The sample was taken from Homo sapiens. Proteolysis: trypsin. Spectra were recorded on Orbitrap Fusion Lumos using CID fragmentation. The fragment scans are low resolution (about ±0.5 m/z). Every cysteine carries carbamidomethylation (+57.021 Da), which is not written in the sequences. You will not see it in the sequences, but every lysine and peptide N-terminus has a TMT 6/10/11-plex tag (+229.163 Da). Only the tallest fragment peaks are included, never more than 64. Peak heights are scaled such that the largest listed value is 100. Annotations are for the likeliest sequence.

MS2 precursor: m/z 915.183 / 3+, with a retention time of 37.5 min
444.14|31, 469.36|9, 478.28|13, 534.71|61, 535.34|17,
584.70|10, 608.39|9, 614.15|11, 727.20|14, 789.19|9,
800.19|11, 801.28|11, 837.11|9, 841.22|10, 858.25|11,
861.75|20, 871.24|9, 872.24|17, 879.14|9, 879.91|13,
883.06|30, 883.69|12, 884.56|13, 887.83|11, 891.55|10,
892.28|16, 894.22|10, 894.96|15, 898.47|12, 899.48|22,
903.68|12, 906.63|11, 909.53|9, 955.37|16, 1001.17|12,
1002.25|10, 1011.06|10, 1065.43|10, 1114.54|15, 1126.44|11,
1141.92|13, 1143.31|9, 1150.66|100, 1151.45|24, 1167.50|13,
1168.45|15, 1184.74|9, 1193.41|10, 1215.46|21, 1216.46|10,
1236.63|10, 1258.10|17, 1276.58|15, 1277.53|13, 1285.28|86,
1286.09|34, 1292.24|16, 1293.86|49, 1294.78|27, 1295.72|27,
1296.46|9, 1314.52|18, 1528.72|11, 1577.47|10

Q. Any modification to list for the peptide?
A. No, none to report.

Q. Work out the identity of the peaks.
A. 444.14 (y4); 534.71 (b7^2); 608.39 (y9^2); 614.15 (b3); 727.20 (b4); 789.19 (y12^2); 841.22 (b5); 872.24 (y6 or b13^2); 894.96 (y14^2); 955.37 (b6); 1065.43 (y17^2); 1114.54 (y8); 1150.66 (b16^2); 1167.50 (b8); 1193.41 (y19^2); 1215.46 (y9); 1216.46 (y9 isotope); 1285.28 (b19^2); 1314.52 (y10); 1528.72 (b11)

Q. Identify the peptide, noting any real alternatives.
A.
1. QQQLNNLVYVVTNQAKPGDR [very high]

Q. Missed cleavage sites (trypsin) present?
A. Missed cleavages: none.

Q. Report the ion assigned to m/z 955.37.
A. m/z 955.37 represents b6, namely the first 6 residues (QQQLNN), charge 1+.

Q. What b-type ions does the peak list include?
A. b3, b4, b5, b6, b7, b8, b11, b16 and b19.

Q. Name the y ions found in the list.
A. y4, y8, y9, y10, y12, y14, y17 and y19.